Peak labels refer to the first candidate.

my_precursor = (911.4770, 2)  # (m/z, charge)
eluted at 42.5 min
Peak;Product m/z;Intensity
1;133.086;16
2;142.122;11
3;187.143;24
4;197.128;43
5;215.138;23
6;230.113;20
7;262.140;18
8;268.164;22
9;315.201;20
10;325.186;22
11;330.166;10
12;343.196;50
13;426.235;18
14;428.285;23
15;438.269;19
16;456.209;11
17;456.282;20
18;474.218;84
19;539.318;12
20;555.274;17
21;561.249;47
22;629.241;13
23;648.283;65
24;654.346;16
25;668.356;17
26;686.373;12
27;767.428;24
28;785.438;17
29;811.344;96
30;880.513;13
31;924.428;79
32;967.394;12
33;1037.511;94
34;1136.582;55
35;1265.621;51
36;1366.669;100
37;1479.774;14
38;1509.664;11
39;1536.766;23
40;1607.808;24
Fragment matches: 187.143 is a2 | 197.128 is b2-H2O | 215.138 is b2 | 230.113 is TAG internal | 262.140 is y2 | 268.164 is b3-H2O | 315.201 is a4 | 325.186 is b4-H2O | 330.166 is TEV internal | 343.196 is b4 | 428.285 is a5 | 438.269 is b5-H2O | 456.209 is y4-H2O | 456.282 is b5 | 474.218 is y4 | 539.318 is b6-H2O | 561.249 is y5 | 648.283 is y6 | 668.356 is b7-H2O | 686.373 is b7 | 767.428 is b8-H2O | 785.438 is b8 | 811.344 is y7 | 880.513 is b9-H2O | 924.428 is y8 | 1037.511 is y9 | 1136.582 is y10 | 1265.621 is y11 | 1366.669 is y12 | 1536.766 is y14 | 1607.808 is y15
Top hit: LTAGLTEVIIYSSPDDK
Confidence: 99%
Modified residues: none | Elemental formula: C81H132N18O29 | Cleavages seen: 13 of 16 | Protein's organism: Nezara viridula | Neutral mass: 1820.939 Da | Order not fixed by the main ion series: L1-T2, P14-D15, D16-K17

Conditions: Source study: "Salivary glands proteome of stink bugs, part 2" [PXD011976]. Source organism: Nezara viridula. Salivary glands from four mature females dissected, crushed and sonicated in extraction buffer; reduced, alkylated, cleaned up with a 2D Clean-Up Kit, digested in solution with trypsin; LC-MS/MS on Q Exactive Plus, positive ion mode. Recorded for this sample: material: salivary glands; sex and stage: mature female; extract: soluble protein extract, trypsin digest. The peptides come from proteins digested with trypsin. Instrument | Q Exactive Plus.